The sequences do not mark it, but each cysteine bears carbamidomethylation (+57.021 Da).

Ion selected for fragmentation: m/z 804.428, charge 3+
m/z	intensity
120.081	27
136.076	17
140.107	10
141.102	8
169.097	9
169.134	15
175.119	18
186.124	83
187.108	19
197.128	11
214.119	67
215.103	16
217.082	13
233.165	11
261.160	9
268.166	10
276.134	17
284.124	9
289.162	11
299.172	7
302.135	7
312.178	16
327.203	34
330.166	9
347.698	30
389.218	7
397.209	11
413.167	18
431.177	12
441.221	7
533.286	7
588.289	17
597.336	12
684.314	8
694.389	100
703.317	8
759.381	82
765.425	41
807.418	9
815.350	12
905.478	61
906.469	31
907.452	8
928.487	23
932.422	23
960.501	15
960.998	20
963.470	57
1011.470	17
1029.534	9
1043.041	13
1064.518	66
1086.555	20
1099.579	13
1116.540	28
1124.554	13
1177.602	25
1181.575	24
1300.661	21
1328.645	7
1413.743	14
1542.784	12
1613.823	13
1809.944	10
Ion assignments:
175.12 → y1+ +R
312.18 → y2+ +H
441.22 → y3+ +E
588.29 → y4+ +F
703.32 → y5+ +D
932.42 → y7+ +QT
1116.54 → y8+ +K(+56.03)
1300.66 → y9+ +K(+56.03)
1413.74 → y10+ +L
1542.78 → y11+ +E
1613.82 → y12+ +A
807.42 → y12++
1809.94 → y14+ +PV
905.48 → y14++
1043.04 → y16++ +FQ
1099.58 → y17++ +I
214.12 → b2+ +NV
327.20 → b3+ +I
960.50 → y15-H2O++
961.00 → y15-NH3++
186.12 → a2+
268.17 → internal PVA
389.22 → internal IFQ
397.21 → internal PVAE
120.08 → immonium F
What it could be:
1. NVIFQPVAELK(+56.03)K(+56.03)QTDFEHR (probable)
Monoisotopic mass: 2410.2645 Da
Explained intensity: 41%
Bonds covered: 14 of 18
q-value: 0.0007
From protein: ATP-dependent 6-phosphofructokinase, platelet type (PFKP, Q01813)
Protein positions: 726-744
Neutral mass: 2410.262 Da
Order taken from the database: N1-V2, F4-Q5, P6-V7, Q13-T14

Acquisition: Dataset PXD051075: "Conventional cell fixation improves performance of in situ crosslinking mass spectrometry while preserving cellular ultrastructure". The study covers Escherichia coli and Homo sapiens. Conditions of this sample: strain: A549; material: cells; treatment: no fixation; dose: 1 mM labeling reagent; time: 30 min labeling; medium: Ham's F-12K with 10% FBS. The digestion used trypsin. MS/MS on Orbitrap Eclipse, fragmentation by HCD.